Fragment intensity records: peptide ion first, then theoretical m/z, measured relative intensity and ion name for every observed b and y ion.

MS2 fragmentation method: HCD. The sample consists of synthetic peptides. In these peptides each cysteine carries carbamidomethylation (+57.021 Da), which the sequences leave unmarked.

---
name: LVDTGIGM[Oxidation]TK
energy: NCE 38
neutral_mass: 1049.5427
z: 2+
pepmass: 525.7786
mass: [147.113, 213.160, 248.160, 328.187, 395.196, 429.234, 452.217, 486.256, 565.301, 622.323, 723.371, 838.398, 937.466]
intensity: [26, 80, 57, 26, 30, 1, 100, 2, 20, 43, 31, 53, 9]
ion: ["y1", "b2", "y2", "b3", "y3", "b4", "y4", "b5", "y5", "y6", "y7", "y8", "y9"]

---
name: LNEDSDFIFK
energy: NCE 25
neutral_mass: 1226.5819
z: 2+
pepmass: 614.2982
mass: [147.113, 228.134, 294.181, 357.177, 407.265, 472.204, 500.735, 554.334, 557.756, 669.361, 674.263, 756.393, 821.331, 871.420, 934.415, 1000.462, 1114.505]
intensity: [12, 63, 34, 13, 9, 4, 2, 10, 14, 10, 2, 38, 3, 50, 2, 100, 38]
ion: ["y1", "b2", "y2", "b3", "y3", "b4", "y8 2+", "y4", "y9 2+", "y5", "b6", "y6", "b7", "y7", "b8", "y8", "y9"]

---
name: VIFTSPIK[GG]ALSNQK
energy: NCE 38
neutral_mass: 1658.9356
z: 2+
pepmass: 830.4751
mass: [147.113, 213.160, 275.171, 360.228, 389.214, 461.276, 476.246, 548.308, 556.825, 589.330, 600.341, 660.367, 902.505, 1015.589, 1112.642, 1199.674, 1300.722, 1447.790]
intensity: [14, 100, 10, 14, 17, 5, 47, 6, 31, 45, 6, 64, 44, 13, 68, 25, 16, 13]
ion: ["y1", "b2", "y2", "b3", "y3", "b4", "y4", "b5", "y9 2+", "y5", "y10 2+", "y6", "y7", "y8", "y9", "y10", "y11", "y12"]

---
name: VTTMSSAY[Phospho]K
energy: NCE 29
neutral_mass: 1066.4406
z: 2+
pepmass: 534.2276
mass: [147.113, 201.123, 302.171, 383.646, 390.142, 433.212, 434.170, 461.180, 484.693, 548.212, 635.244, 766.284, 867.332, 968.379]
intensity: [7, 32, 5, 2, 12, 1, 6, 13, 1, 24, 74, 44, 100, 32]
ion: ["y1", "b2", "b3", "y6 2+", "y2", "b4", "y7 2+", "y3", "y8 2+", "y4", "y5", "y6", "y7", "y8"]

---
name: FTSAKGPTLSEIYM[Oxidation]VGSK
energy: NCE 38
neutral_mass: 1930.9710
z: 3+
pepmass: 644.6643
mass: [147.113, 234.145, 249.123, 291.166, 345.184, 350.670, 390.235, 407.193, 535.287, 537.270, 592.309, 698.361, 700.333, 763.400, 790.409, 813.417, 842.435, 903.493, 942.460, 990.525, 1029.492, 1119.568, 1142.576, 1243.624, 1340.677, 1397.698]
intensity: [28, 30, 46, 84, 2, 9, 95, 10, 10, 45, 18, 2, 100, 5, 28, 46, 2, 7, 20, 4, 28, 12, 4, 2, 2, 4]
ion: ["y1", "y2", "b2", "y3", "b7 2+", "y6 2+", "y4", "b4", "b5", "y5", "b6", "b13 2+", "y6", "y14 2+", "b8", "y7", "y16 2+", "b9", "y8", "b10", "y9", "b11", "y10", "y11", "y12", "y13"]

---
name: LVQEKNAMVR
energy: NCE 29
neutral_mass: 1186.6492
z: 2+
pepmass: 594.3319
mass: [175.119, 213.160, 341.218, 405.228, 470.261, 476.265, 488.256, 537.790, 590.308, 718.403, 847.445, 975.504]
intensity: [17, 30, 22, 9, 9, 13, 70, 65, 52, 52, 74, 100]
ion: ["y1", "b2", "b3", "y3", "b4", "y4", "y8 2+", "y9 2+", "y5", "y6", "y7", "y8"]

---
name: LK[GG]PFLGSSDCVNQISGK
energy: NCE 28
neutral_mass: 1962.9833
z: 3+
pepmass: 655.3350
mass: [147.113, 204.134, 291.166, 356.229, 404.250, 453.229, 510.743, 532.309, 600.350, 646.352, 713.434, 745.420, 770.456, 804.888, 857.488, 905.451, 1020.478, 1059.547, 1107.510, 1194.542, 1219.578, 1251.563]
intensity: [13, 24, 75, 41, 24, 16, 5, 15, 19, 100, 22, 44, 23, 35, 16, 37, 30, 9, 22, 6, 6, 7]
ion: ["y1", "y2", "y3", "b2", "y4", "y8 2+", "y9 2+", "y5", "b4", "y6", "b5", "y7", "b6", "y15 2+", "b7", "y8", "y9", "b9", "y10", "y11", "b10", "y12"]